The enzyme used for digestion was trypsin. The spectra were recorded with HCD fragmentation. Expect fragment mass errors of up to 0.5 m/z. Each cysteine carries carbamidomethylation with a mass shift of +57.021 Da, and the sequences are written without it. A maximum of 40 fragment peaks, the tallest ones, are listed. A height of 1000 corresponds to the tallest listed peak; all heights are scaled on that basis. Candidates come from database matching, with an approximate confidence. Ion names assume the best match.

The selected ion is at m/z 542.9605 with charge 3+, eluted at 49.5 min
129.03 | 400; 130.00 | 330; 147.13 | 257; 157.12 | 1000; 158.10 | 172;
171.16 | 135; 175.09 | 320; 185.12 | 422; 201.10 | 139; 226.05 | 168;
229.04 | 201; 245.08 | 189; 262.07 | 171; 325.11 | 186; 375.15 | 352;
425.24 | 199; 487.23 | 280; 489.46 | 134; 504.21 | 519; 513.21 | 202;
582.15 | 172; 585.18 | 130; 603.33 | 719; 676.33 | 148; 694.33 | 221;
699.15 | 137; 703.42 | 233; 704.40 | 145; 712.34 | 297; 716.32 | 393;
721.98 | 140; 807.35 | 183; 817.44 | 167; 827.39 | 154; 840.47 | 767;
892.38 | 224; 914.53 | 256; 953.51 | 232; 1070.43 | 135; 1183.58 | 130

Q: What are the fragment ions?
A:
- y(1) +K, 147.13
- y(4) +NLL, 487.23
- y(6) +TD, 703.42
- y(7) +H, 840.47
- y(8) +I, 953.51
- y(13)^2, 721.98
- b(2) +AL, 185.12
- b(6), 603.33
- y(1)-18, 129.03
- a(2), 157.12
- b(10)^2 or y(9)^2, 513.21

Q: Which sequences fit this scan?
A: ALTTDTAIHTDNLLK, firm, 99%